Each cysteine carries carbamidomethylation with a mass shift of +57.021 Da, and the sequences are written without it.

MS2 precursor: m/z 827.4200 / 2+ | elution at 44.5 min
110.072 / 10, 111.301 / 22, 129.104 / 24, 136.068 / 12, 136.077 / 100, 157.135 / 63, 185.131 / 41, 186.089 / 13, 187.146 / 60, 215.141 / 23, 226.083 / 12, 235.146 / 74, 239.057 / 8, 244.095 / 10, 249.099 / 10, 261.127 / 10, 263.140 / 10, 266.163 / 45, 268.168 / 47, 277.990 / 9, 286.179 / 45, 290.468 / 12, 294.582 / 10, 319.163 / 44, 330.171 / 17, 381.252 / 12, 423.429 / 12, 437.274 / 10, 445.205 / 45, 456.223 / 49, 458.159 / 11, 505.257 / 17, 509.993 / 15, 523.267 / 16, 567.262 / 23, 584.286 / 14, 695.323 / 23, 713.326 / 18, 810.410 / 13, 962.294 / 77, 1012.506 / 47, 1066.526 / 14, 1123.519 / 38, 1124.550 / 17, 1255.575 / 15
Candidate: ALTLDQWLEQHKGD (confidence 99%)
Modified residues: none; Elemental formula: C73H112N20O24; Monoisotopic mass: 1652.8158 Da; Matched intensity: 44%; Order not shown by the fragments: A1-L2, D5-Q6, W7-L8, K12-D14
Ions assigned: 110.07: H immonium | 157.14: a2 | 185.13: b2 | 268.17: b3-H2O | 286.18: b3 | 319.16: y3 | 330.17: int(TLD) | 381.25: b4-H2O | 456.22: y4 | 523.27: int(EQHK) | 567.26: y5-NH3 | 584.29: y5 | 695.32: y6-H2O | 713.33: y6 | 810.41: b7-H2O | 1012.51: y8 | 1123.52: y9-NH3 | 1255.58: y10

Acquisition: The sample derives from Homo sapiens. MS2 fragmentation method: HCD.